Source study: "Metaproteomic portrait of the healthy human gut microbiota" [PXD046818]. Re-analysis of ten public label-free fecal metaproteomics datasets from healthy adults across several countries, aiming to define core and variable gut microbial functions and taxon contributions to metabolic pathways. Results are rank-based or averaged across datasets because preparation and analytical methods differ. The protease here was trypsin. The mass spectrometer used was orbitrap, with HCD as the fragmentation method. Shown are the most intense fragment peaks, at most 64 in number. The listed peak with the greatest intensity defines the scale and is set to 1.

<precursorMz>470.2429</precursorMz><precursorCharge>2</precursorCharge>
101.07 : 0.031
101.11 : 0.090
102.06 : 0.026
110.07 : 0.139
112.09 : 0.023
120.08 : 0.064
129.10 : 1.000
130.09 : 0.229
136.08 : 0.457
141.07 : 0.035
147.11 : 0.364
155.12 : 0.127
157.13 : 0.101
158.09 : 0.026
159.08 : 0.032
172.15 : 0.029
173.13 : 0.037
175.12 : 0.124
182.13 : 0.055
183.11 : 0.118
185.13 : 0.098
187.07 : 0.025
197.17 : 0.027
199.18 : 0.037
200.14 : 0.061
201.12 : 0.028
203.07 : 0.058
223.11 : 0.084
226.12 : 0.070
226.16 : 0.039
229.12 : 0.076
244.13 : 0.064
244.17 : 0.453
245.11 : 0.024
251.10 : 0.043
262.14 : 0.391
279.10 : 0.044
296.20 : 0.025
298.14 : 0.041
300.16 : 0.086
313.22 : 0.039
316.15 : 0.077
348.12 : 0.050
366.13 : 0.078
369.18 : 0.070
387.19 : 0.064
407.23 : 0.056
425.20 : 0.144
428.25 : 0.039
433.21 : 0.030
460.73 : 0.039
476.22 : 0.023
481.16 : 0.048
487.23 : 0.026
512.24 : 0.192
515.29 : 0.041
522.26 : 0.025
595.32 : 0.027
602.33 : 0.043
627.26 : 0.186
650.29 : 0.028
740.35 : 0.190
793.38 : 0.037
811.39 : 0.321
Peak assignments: 101.11: a1, 129.10: y1-H2O, 130.09: y1-NH3, 136.08: Y immonium, 147.11: y1, 157.13: internal AL-CO, 172.15: a2, 182.13: b2-H2O, 183.11: b2-NH3, 185.13: internal AL, 200.14: b2, 201.12: internal LD-CO, 203.07: internal DS, 223.11: internal SY-CO, 229.12: internal LD, 244.13: y2-H2O, 245.11: y2-NH3, 251.10: internal SY, 262.14: y2, 279.10: internal YD, 296.20: b3-NH3, 298.14: internal LDS-H2O, 300.16: internal ALD, 313.22: b3, 316.15: internal LDS, 348.12: internal DSY-H2O, 366.13: internal DSY, 387.19: internal ALDS, 425.20: y3, 428.25: b4, 481.16: internal DSYD, 512.24: y4, 515.29: b5, 627.26: y5, 740.35: y6, 793.38: b7, 811.39: y7
Candidate sequences:
* KALDSYDK - very strong, 99%
Calculated mass: 938.4709 Da; Intensity explained: 75%; Backbone bonds with an ion: 7 of 7; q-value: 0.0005